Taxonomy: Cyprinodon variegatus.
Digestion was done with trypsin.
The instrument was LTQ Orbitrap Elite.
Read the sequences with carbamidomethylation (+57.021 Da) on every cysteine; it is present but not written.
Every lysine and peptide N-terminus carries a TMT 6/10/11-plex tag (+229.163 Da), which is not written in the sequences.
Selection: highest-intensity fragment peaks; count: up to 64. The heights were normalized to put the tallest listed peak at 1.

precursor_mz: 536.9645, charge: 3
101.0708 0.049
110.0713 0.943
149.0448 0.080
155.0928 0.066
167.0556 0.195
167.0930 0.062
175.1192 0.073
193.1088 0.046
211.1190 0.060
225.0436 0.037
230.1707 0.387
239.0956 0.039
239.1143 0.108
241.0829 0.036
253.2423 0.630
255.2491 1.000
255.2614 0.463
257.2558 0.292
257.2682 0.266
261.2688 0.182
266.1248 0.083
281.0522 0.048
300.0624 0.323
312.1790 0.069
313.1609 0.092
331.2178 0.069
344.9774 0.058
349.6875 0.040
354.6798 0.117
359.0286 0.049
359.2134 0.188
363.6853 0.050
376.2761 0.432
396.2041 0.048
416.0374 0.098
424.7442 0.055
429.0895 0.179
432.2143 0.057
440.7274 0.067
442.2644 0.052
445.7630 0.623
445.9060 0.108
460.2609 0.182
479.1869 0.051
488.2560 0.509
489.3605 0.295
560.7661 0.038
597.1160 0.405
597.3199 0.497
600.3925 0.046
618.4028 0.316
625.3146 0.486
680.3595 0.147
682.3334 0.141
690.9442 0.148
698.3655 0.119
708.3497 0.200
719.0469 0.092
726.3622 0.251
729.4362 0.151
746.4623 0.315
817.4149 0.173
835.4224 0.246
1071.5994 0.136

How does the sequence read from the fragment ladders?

Neutral mass 1607.872 Da (precursor m/z 536.9645, 3+).

The y ladder begins at 19.018 (water plus a proton) and is read from the C-terminus:
y1 376.2761: +357.2583 = K(+229.16)
y2 489.3605: +113.0844 = L/I
y3 618.4028: +129.0423 = E
y4 746.4623: +128.0595 = Q
From the end of the y ladder to the whole peptide (MH+): 862.42 = an unresolved gap

From a start of one proton (1.007), the b ions read from the N-terminal end:
b1 359.2134: +358.2061 = E with the terminal +229.16
b2 488.2560: +129.0426 = E
b3 625.3146: +137.0586 = H
b4 726.3622: +101.0476 = T

Given the precursor mass, the b ion at 726.3622 and the y ion at 746.4623 break bonds that are 137.06 apart: H

The assignment is EEHTHQEIK, and calculation gives its mass as 1607.867 Da. The steps do not tell L from I, so the letters chosen there are not shown by the ladders.

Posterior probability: 99%
Fragment matches: y1 = 376.2761, y2 = 489.3605, y3 = 618.4028, y4 = 746.4623, y5^2+ = 442.2644, b1 = 359.2134, b2 = 488.2560, b3 = 625.3146, b3^2+ = 313.1609, b4 = 726.3622, b4^2+ = 363.6853, b5^2+ = 432.2143, b7^2+ = 560.7661, y3-H2O = 600.3925, y4-NH3 = 729.4362, b4-H2O = 708.3497, b4-H2O^2+ = 354.6798, a1 = 331.2178, a2 = 460.2609, a3 = 597.3199, a4 = 698.3655, internal HT-CO = 211.1190, internal HT = 239.1143, internal HQ = 266.1248, imm. Q = 101.0708, imm. H = 110.0713, intact tag = 230.1707